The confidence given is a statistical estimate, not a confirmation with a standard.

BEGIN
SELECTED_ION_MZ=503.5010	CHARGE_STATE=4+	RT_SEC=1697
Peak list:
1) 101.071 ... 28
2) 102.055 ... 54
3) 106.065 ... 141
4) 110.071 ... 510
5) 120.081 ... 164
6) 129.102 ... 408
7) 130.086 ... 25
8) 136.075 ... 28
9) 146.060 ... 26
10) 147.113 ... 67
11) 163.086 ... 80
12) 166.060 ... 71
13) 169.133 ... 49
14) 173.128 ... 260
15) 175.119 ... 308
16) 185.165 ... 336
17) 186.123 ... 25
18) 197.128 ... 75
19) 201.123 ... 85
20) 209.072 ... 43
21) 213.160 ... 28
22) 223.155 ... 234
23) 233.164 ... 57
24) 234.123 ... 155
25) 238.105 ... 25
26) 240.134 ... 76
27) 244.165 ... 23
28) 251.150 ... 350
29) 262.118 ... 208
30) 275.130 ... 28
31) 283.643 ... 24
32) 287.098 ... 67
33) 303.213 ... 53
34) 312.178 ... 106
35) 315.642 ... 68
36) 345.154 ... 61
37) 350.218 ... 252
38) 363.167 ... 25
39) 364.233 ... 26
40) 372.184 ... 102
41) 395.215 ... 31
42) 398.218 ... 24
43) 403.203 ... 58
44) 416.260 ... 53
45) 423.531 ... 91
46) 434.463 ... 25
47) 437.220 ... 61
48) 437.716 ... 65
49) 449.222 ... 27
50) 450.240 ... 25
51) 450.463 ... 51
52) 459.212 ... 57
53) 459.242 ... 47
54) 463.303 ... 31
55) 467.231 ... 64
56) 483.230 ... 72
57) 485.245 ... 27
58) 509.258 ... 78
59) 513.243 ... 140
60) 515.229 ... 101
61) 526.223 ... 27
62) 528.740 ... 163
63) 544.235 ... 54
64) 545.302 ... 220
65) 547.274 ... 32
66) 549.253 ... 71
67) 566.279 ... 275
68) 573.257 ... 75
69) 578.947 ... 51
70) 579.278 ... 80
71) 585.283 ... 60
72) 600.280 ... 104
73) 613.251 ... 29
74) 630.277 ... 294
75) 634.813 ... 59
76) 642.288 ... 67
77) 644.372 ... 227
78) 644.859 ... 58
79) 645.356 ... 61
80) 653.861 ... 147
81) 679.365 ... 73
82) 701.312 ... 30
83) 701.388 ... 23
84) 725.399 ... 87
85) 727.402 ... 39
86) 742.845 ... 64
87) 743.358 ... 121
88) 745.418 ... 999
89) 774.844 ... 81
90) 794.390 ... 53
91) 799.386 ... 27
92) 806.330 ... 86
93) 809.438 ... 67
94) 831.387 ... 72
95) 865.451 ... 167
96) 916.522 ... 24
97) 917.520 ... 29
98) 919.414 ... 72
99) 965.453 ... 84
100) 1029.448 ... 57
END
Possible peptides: {"VIHLFDEKGNDLGNM[+15.9949]HR": "high"}
Elemental formula: C86H135N27O27S
Theoretical neutral mass: 2009.9741 Da
Precursor mass error: +0.4 ppm
Intensity explained: 42%
Cleavages seen: 13 of 16
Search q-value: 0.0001
Protein match: Translation initiation factor IF-3, mitochondrial (MTIF3, Q9H2K0)
Organism: Homo sapiens
Fragment assignments:
| m/z | ion |
|---|---|
| 110.07 | Imm-H |
| 185.17 | a2 |
| 175.12 | y1 |
| 630.28 | y5 |
| 566.28 | y5-64 |
| 350.22 | b3 |
| 120.08 | Imm-F |
| 513.24 | int. HLFD |
| 743.36 | y6 |
| 312.18 | y2 |
| 600.28 | y15^3 |
| 372.18 | y6^2 |
| 515.23 | y9^2 |
| 725.40 | b6 |
| 965.45 | y9-64 |
| 774.84 | y13^2 |
| 579.28 | y10^2 |
| 509.26 | y4-64 |
| 573.26 | y4 |
| 679.37 | y6-64 |
| 483.23 | y9-64^2 |
| 831.39 | y14^2 |
| 315.64 | y5^2 |
| 287.10 | int. GND |
| 742.85 | y13-64^2 |
| 634.81 | b11^2 |
| 459.21 | y3 |
| 1029.45 | y9 |
| 102.06 | Imm-E |
| 794.39 | y7-64 |
| 450.46 | y15^4 |
| 547.27 | y10-64^2 |
| 395.22 | y3-64 |
| 463.30 | b4 |
| 701.31 | y12^2 |
| 613.25 | y5-17 |
| 213.16 | b2 |
| 799.39 | y14-64^2 |
| 364.23 | int. IHL |
| 398.22 | int. HLF |
| 283.64 | y5-64^2 |

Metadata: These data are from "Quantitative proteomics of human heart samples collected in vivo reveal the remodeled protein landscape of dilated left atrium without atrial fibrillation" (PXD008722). The material is from Homo sapiens. Protease: trypsin. MS2 spectra: HCD, acquired on Q Exactive.